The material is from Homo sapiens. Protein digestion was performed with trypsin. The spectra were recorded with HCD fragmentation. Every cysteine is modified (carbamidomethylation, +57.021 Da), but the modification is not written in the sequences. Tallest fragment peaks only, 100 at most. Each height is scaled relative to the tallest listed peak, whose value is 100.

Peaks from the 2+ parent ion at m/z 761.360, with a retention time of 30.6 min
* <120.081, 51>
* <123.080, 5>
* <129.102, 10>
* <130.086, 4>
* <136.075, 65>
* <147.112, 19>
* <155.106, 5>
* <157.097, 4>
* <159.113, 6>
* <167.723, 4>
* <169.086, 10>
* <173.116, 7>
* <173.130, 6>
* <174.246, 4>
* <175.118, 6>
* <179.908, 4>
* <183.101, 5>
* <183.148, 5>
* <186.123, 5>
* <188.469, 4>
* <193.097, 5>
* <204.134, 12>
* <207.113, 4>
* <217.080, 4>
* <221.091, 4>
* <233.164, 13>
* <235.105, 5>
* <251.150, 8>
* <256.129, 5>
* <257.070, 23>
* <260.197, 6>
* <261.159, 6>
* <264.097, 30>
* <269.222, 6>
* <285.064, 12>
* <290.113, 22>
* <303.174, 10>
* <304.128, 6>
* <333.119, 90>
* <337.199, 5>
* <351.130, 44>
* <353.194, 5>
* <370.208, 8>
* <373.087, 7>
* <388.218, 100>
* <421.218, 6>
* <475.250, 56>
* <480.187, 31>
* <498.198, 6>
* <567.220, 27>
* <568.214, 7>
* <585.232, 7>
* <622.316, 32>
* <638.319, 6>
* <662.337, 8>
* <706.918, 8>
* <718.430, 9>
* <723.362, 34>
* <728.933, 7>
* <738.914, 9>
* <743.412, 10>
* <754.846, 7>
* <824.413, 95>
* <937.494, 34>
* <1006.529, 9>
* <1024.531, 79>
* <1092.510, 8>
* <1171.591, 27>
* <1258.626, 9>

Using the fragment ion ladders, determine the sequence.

The uncharged mass of the precursor at m/z 761.360 (2+) is 1520.705 Da.

y ions read from the C-terminal end; the starting point is water plus a proton (19.018):
y1 147.112: +128.094 = K
y2 204.134: +57.022 = G
y4 388.218: +184.084 = tentatively P + S, order unknown
y5 475.250: +87.032 = S
y6 622.316: +147.066 = F
y7 723.362: +101.046 = T
y8 824.413: +101.051 = T
y9 937.494: +113.081 = L/I
y10 1024.531: +87.037 = S
y11 1171.591: +147.060 = F
y12 1258.626: +87.035 = S
The gap from the last y ion to the whole peptide (MH+) is 263.09, which corresponds to residues not identified by this step

With a proton (1.007) as the starting point, the b ladder from the N-terminus reads:
b? 264.097: +263.090 = residues not identified by this step
b? 351.130: +87.033 = S
b? 498.198: +147.068 = F
b? 585.232: +87.034 = S

Result: [263.090 Da]SFSLTTFS[184.084 Da]GK, incomplete where a mass is shown. Leu and Ile weigh the same, so both are written L.

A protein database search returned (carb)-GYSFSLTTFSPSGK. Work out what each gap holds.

Gap 263.090 -> (carb)-GY (263.091)
Gap 184.084 -> PS (184.085)
The whole peptide comes to 1520.715 Da, against 1520.705 measured.

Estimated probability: 0.99
Ion assignments: y4 (388.22), y8 (824.41), b3-H2O (333.12), y10 (1024.53), immonium Y (136.08), y5 (475.25), immonium F (120.08), b3 (351.13), y7 (723.36), y9 (937.49), y6 (622.32), b4-H2O (480.19), b2 (264.10), y11 (1171.59), b5-H2O (567.22), y1 (147.11), y2 (204.13), y1-H2O (129.10), y10-H2O (1006.53), y12 (1258.63), y4-H2O (370.21), b5 (585.23), b4 (498.20), internal SF (235.11), y2-H2O (186.12), internal SF-CO (207.11), y1-NH3 (130.09)